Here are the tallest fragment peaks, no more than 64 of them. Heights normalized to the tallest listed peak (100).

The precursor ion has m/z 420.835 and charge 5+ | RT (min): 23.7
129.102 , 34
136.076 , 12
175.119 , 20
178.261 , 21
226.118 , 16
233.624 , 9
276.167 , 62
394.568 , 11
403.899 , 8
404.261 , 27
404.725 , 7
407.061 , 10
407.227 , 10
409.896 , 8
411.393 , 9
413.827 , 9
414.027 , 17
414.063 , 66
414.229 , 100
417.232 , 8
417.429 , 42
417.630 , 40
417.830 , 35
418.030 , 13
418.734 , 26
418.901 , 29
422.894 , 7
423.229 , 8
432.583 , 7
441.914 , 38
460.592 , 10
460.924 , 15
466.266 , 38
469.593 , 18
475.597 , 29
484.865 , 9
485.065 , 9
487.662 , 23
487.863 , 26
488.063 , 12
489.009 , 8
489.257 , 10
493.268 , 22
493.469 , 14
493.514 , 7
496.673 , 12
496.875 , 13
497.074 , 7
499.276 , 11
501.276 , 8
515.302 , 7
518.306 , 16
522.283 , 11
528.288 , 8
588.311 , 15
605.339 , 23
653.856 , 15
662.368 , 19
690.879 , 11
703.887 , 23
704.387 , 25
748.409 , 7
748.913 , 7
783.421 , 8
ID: LTYRRRLSYNTASNKTR [0.99]
Mods: none; Formula: C89H150N32O27; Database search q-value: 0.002; Observed mass: 2099.139 Da
Matched peaks:
Y immonium	136.076
y1	175.119
y2	276.167
b9(3+)	403.899
y3	404.261
prec-18(5+)	417.232
prec-17(5+)	417.429
prec-17(5+)+i	417.630
prec-17(5+)+2i	417.830
prec-17(5+)+3i	418.030
b10(3+)	441.914
b11(3+)	475.597
b12(3+)	499.276
y4-17	501.276
b8-17(2+)	515.302
y4	518.306
b13(3+)	528.288
y5-17	588.311
y5	605.339
b10-17(2+)	653.856
b10(2+)	662.368
b11-18(2+)	703.887
b11-18(2+)+i	704.387
b12(2+)	748.409
b12(2+)+i	748.913

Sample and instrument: Sampled organism(s): Homo sapiens. Protease treatment was omitted before the peptides were measured. MS/MS on Orbitrap Fusion Lumos, fragmentation by HCD.